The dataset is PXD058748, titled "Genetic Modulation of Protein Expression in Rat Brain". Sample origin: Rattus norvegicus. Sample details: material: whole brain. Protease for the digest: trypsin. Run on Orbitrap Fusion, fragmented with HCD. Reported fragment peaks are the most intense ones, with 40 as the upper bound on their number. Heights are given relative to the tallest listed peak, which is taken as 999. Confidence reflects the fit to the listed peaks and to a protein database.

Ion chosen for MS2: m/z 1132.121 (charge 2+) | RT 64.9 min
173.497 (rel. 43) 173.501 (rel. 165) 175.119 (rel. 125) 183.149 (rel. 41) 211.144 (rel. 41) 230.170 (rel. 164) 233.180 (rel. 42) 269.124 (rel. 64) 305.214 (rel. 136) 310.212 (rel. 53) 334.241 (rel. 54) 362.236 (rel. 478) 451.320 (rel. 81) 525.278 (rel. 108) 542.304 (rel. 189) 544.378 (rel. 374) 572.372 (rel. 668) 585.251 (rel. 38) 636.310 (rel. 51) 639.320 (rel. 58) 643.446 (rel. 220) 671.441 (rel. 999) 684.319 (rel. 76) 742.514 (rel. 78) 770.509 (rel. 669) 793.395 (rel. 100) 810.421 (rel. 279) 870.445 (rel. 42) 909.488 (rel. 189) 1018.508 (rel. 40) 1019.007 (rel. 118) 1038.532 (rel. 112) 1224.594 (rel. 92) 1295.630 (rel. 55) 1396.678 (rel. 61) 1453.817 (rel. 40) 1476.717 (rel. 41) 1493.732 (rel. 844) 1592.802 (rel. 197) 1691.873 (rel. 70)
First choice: (+304.21)-GPIVVPTAGEEVPGNPGNVR
Confidence in the match: high, 99%
Next best: none close
Modified residues: a TMTpro tag on the N-terminus; Molecular formula: C93[13C]7H164N26[15N]2O31; Monoisotopic mass: 2262.2293 Da; Matched intensity: 89%; Bonds covered: 12 of 19; Species: Rattus norvegicus; Stretches of unproven order: P2-I3, G9-E10, P13-N15, P16-V19
Assignments: y1 at 175.119; y5 at 542.304; y8 at 810.421; y9 at 909.488; y10 at 1038.532; y12 at 1224.594; y13 at 1295.630; y14 at 1396.678; y15 at 1493.732; y16 at 1592.802; y17 at 1691.873; b1 at 362.236; b3 at 572.372; b4 at 671.441; b5 at 770.509; b12 at 1453.817; y5-NH3 at 525.278; y6-NH3 at 639.320; y8-NH3 at 793.395; y15-NH3 at 1476.717; a1 at 334.241; a3 at 544.378; a4 at 643.446; a5 at 742.514; int(PI-CO) at 183.149; int(PI) at 211.144; int(PGN) at 269.124; int(PIV) at 310.212; int(PTAGEE) at 585.251; whole tag at 305.214